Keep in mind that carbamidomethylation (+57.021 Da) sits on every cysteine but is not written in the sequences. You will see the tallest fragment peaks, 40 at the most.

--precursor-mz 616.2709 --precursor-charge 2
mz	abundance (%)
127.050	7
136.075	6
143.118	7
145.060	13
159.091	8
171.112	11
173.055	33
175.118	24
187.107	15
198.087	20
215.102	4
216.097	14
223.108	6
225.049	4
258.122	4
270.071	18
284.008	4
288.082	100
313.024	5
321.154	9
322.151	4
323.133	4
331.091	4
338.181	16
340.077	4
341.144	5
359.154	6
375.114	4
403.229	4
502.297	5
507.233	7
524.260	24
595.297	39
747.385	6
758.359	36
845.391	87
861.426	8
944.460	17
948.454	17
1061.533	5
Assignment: DGN[+0.9840]VSYAWYR, near certain, 99%
Share of listed intensity explained: 76% | Cleavages seen: 8 of 9 | Protein match: Natural killer cell receptor 2B4 (CD244, Q9BZW8) | Location: 162-171 | Taxon: Homo sapiens | Order not fixed by the main ion series: D1-G2
Assignments: 136.075 -> imm Y; 145.060 -> a(2); 159.091 -> imm W; 173.055 -> b(2); 175.118 -> y(1); 187.107 -> internal VS; 215.102 -> internal N[+0.9840]V; 258.122 -> internal AW; 270.071 -> b(3)-18; 288.082 -> b(3); 321.154 -> y(2)-17; 338.181 -> y(2); 359.154 -> internal GN[+0.9840]VS; 507.233 -> y(3)-17; 524.260 -> y(3); 595.297 -> y(4); 758.359 -> y(5); 845.391 -> y(6); 944.460 -> y(7)

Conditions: Organism: Homo sapiens. Proteins were proteolysed with trypsin. The fragmentation method was HCD.